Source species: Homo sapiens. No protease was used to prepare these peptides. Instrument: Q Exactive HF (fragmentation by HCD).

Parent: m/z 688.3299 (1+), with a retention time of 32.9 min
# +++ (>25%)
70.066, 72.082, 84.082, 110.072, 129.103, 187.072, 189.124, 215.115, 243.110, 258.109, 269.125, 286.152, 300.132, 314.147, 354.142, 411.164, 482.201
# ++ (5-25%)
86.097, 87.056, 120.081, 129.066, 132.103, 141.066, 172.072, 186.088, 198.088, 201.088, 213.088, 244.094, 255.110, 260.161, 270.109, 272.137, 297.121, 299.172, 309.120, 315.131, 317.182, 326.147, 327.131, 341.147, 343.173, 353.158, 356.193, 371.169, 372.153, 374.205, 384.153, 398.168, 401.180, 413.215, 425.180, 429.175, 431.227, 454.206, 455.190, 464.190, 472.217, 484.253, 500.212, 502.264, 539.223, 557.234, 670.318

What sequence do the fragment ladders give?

With a charge of 1+, the precursor at m/z 688.3299 amounts to 687.323 Da as a neutral molecule.

Reading from the C-terminal end, the y series starts at water plus a proton (19.018):
y1 132.103: +113.085 = L/I
y2 189.124: +57.021 = G
y3 260.161: +71.037 = A
y4 317.182: +57.021 = G
y5 374.205: +57.023 = G
y6 431.227: +57.022 = G
y7 502.264: +71.037 = A
From: last y ion; to: whole peptide (MH+); difference: 186.07 = possibly W, or A + D, or E + G (order not shown)

The b series goes from the N-terminus, and its starting value is a proton (1.007):
b(n) 187.072: +186.065 = possibly W, or A + D, or E + G (order not shown)
b(n) 258.109: +71.037 = A
b(n) 315.131: +57.022 = G
b(n) 372.153: +57.022 = G
b(n) 429.175: +57.022 = G
b(n) 500.212: +71.037 = A
b(n) 557.234: +57.022 = G
The last b ion falls 113.09 short of MH+ minus water, which corresponds to L/I

Partial sequence: [186.065]AGGGAGL. L = Leu or Ile.

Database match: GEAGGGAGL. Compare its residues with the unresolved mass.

Gap 186.065 -> GE (186.064)
The whole peptide comes to 687.319 Da, against 687.323 measured.

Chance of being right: 98%
Peaks accounted for: 132.103 is y1 +L; 189.124 is y2 +G; 260.161 is y3 +A; 317.182 is y4 +G; 374.205 is y5 +G; 431.227 is y6 +G; 502.264 is y7 +A; 187.072 is b2 +GE; 258.109 is b3 +A; 315.131 is b4 +G; 372.153 is b5 +G; 429.175 is b6 +G; 500.212 is b7 +A; 557.234 is b8 +G; 299.172 is y4-H2O; 297.121 is b4-H2O; 354.142 is b5-H2O; 411.164 is b6-H2O; 482.201 is b7-H2O; 539.223 is b8-H2O; 401.180 is a6; 472.217 is a7; 670.318 is precursor-H2O; 172.072 is int GGG; 186.088 is int AGG; 243.110 is int AGGG; 86.097 is Imm-L/I